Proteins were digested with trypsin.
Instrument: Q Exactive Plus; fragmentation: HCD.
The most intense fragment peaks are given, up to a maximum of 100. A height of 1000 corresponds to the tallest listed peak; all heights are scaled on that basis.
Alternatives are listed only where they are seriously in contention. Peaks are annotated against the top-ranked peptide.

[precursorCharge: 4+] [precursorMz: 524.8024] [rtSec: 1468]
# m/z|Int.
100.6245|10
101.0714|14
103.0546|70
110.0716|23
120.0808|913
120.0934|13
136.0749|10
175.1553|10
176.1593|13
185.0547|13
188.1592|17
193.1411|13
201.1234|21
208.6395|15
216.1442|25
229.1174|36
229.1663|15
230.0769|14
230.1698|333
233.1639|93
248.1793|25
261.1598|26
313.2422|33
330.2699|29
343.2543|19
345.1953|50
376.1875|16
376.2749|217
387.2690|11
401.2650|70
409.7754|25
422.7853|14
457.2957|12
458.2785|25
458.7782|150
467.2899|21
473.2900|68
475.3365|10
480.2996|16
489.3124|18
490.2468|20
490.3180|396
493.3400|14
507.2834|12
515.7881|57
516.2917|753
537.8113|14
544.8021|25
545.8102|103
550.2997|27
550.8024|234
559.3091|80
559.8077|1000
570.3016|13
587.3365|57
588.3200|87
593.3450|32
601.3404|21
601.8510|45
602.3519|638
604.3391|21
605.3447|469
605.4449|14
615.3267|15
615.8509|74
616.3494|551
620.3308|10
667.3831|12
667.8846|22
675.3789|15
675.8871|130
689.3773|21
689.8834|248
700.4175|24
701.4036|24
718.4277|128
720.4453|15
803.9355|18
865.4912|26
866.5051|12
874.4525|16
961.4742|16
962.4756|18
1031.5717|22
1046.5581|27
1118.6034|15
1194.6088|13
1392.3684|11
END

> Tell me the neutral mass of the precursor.
The calculation (m/z − 1.00728) × 4 returns 2095.180 Da.

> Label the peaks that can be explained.
376.2749 y1
490.3180 y2
605.3447 y3
718.4277 y4
865.4912 y5
345.1953 b1
401.2650 b3^2
458.7782 b4^2
1031.5717 b5
516.2917 b5^2
1118.6034 b6
559.8077 b6^2
616.3494 b7^2
689.8834 b8^2
803.9355 b10^2
473.2900 y2-17
587.3365 y3-18
588.3200 y3-17
700.4175 y4-18
701.4036 y4-17
507.2834 b5-18^2
550.8024 b6-18^2
201.1234 internal-SI
229.1174 internal-LN[Deamidated]
230.0769 internal-N[Deamidated]N
233.1639 internal-IF-28
261.1598 internal-IF
376.1875 internal-FLN[Deamidated]
120.0808 F immonium
230.1698 intact tag

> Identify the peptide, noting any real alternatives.
[TMT6plex]-DVK[TMT6plex]DDSIFLN[Deamidated]NK[TMT6plex]
Certainty: 0.99